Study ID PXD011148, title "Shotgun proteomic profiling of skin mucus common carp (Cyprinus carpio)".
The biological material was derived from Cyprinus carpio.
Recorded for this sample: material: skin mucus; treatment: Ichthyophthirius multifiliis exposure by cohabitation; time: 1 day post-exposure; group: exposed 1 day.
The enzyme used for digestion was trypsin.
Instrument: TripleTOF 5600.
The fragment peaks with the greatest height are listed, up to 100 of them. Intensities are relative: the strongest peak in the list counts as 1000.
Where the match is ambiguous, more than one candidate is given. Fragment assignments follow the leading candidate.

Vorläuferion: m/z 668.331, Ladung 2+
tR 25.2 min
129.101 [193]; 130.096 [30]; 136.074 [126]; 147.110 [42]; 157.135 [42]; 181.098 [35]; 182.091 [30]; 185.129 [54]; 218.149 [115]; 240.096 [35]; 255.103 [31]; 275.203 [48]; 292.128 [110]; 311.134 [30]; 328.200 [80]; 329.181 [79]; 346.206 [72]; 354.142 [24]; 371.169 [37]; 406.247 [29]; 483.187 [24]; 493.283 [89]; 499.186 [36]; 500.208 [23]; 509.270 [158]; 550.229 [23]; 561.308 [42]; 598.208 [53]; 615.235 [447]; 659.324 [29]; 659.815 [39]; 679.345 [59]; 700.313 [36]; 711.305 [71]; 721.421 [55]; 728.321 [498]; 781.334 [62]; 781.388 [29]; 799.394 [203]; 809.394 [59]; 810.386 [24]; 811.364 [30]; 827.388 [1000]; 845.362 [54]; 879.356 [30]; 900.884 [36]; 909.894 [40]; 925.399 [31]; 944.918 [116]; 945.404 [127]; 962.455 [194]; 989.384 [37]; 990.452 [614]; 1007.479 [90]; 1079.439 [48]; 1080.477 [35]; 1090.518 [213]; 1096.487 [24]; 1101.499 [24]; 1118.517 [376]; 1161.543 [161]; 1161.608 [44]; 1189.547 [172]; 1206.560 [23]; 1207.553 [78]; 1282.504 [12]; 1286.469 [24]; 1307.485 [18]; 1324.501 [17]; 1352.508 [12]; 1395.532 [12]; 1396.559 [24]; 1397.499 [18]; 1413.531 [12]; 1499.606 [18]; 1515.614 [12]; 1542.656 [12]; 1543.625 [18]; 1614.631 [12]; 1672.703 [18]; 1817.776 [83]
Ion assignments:
y1 +K	147.110
y2 +A	218.149
y3 +Q	346.206
y4 +Y	509.270
y6 +LV	721.421
y9^2 +RED	561.308
b3 +(+42.01)-GDR	371.169
b4 +E	500.208
b5 +D	615.235
b6 +L	728.321
b7 +V	827.388
b8 +Y	990.452
b9 +Q	1118.517
b10 +A	1189.547
y1-H2O	129.101
y3-NH3	329.181
b3-NH3	354.142
b4-NH3	483.187
b5-NH3	598.208
a7	799.394
a8	962.455
a9	1090.518
a10	1161.543
precursor-H2O^2	659.324
precursor-NH3^2	659.815
internal YQ	292.128
Y immonium	136.074
Plausible peptides:
1) (+42.01)-GDREDLVYQAK, 0.99
PTMs: acetylation on the N-terminus | Formula: C57H90N16O21 | Share of listed intensity explained: 71% | Bond coverage: 9 of 10 | Neutral mass: 1334.647 Da